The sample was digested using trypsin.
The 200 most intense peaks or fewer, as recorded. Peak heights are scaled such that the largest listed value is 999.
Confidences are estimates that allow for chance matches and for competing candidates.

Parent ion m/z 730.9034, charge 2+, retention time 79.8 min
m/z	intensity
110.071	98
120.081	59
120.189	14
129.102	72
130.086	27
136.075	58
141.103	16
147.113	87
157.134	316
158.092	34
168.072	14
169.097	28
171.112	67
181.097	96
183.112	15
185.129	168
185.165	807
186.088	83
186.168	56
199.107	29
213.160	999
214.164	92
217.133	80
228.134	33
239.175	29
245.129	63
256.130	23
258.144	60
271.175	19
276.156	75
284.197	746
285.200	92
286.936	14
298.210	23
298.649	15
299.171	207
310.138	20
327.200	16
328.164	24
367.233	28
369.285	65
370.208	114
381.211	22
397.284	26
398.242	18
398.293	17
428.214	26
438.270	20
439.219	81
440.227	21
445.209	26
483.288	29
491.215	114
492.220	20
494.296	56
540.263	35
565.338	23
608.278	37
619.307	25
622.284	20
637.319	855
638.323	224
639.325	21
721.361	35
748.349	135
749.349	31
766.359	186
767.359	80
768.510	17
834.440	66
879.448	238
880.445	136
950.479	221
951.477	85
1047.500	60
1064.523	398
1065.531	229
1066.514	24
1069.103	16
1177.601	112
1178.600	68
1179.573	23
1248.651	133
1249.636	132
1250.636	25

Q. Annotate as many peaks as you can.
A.
y1-H2O	129.102
y1-NH3	130.086
imm. Y	136.075
y1	147.113
internal-LA-CO	157.134
internal-NA-CO	158.092
internal-PT-CO	171.112
internal-PT-H2O	181.097
internal-LA	185.129
a2	185.165
internal-NA	186.088
a2 iso1	186.168
internal-PT	199.107
b2	213.160
b2 iso1	214.164
internal-IN	228.134
y2-H2O	258.144
y2	276.156
b3	284.197
b3 iso1	285.200
internal-LAI	298.210
internal-AIN	299.171
a4	369.285
internal-AINA	370.208
b4	397.284
internal-NALE	428.214
y3	439.219
y3 iso1	440.227
internal-EPTY	491.215
internal-EPTY iso1	492.220
b5-NH3	494.296
y4	540.263
b6-NH3	565.338
y5-H2O	619.307
y5	637.319
y5 iso1	638.323
y5 iso2	639.325
y6-H2O	748.349
y6-H2O iso1	749.349
y6	766.359
y6 iso1	767.359
y7	879.448
y7 iso1	880.445
y8	950.479
y8 iso1	951.477
y9-NH3	1047.500
y9	1064.523
y9 iso1	1065.531
y10	1177.601
y10 iso1	1178.600
y11	1248.651

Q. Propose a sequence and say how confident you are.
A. VLAINALEPTYEK (prob. 0.99)

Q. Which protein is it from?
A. Protein translocase subunit SecA (secA, Q9ZL57, Helicobacter pylori), residues 25 to 37.

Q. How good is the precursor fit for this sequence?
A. Computed m/z 730.9034, giving 0.0 ppm error.

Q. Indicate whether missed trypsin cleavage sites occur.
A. None were missed.